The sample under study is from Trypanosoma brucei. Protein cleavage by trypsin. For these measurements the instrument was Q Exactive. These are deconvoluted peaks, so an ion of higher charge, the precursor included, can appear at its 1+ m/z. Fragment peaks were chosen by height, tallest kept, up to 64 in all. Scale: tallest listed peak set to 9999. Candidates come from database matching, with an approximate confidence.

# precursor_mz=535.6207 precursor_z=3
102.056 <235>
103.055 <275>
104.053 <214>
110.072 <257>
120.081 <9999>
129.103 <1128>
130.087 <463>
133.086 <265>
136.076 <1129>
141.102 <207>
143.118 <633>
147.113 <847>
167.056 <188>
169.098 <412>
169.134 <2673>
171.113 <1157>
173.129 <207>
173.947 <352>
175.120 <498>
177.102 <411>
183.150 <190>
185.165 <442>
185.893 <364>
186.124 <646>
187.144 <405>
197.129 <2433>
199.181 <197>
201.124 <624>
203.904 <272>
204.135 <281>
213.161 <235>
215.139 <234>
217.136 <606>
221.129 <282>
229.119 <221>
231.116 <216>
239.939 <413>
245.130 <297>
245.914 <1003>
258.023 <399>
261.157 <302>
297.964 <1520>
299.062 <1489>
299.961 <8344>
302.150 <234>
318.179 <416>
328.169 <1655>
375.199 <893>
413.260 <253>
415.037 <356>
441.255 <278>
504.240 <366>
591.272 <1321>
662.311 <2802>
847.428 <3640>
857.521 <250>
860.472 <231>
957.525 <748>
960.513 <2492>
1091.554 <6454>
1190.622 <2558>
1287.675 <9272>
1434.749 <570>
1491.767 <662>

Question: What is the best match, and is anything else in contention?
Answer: LGFPVMIK(cam)ASEGGGGK
Chance of being right: 0.90

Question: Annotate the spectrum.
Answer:
  102.056 imm. E
  104.053 imm. M
  120.081 imm. F
  129.103 y1-18
  130.087 y1-17
  143.118 a2
  147.113 y1
  169.134 int(PV-28)
  171.113 b2
  186.124 y2-18
  197.129 int(PV)
  204.135 y2
  231.116 int(VM)
  245.130 int(FP)
  261.157 y3
  302.150 int(GFP)
  318.179 b3
  328.169 int(PVM)
  375.199 y5
  441.255 int(PVMI)
  504.240 y6
  591.272 y7
  662.311 y8
  847.428 y9
  960.513 y10
  1091.554 y11
  1190.622 y12
  1287.675 b12
  1434.749 y14
  1491.767 y15